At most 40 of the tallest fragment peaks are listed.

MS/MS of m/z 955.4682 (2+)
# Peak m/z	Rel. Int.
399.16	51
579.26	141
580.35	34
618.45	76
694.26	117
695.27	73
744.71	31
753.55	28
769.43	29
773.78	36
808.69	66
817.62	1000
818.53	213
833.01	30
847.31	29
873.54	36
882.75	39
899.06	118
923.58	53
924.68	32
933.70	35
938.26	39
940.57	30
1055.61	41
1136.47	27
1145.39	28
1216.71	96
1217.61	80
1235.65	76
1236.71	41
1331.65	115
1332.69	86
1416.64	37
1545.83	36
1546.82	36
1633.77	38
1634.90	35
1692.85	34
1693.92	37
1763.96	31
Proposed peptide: IYPGEN(deam)VGRGGDDTLFAK [90%]
PTMs: deamidation on N6
Precursor mass error: +0.0 ppm
Matched intensity: 73%
Protein's organism: Bacillus subtilis
Observed mass: 1908.922 Da
Assignments: [(579.26, "y5+"), (580.35, "y5+ 13C"), (618.45, "y12++"), (694.26, "y6+"), (817.62, "y16++"), (899.06, "y17++"), (923.58, "y9+"), (924.68, "y9+ 13C"), (1136.47, "y11+"), (1216.71, "b12+"), (1217.61, "b12+ 13C"), (1235.65, "y12+"), (1236.71, "y12+ 13C"), (1331.65, "b13+"), (1332.69, "b13+ 13C"), (1545.83, "b15+"), (1546.82, "b15+ 13C"), (1633.77, "y16+"), (1634.90, "y16+ 13C"), (1692.85, "b16+"), (1693.92, "b16+ 13C"), (1763.96, "b17+")]

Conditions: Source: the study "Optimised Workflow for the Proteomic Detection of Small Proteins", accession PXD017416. Sample from Bacillus subtilis subsp. subtilis str. 168. Conditions of this sample: strain: 168 trp+; material: cells (intracellular proteins); extract: Lys-C digest; method: LTQ Orbitrap Elite, CID. Fragmentation method: CID. Low-resolution MS/MS; allow 0.5 m/z on fragment masses.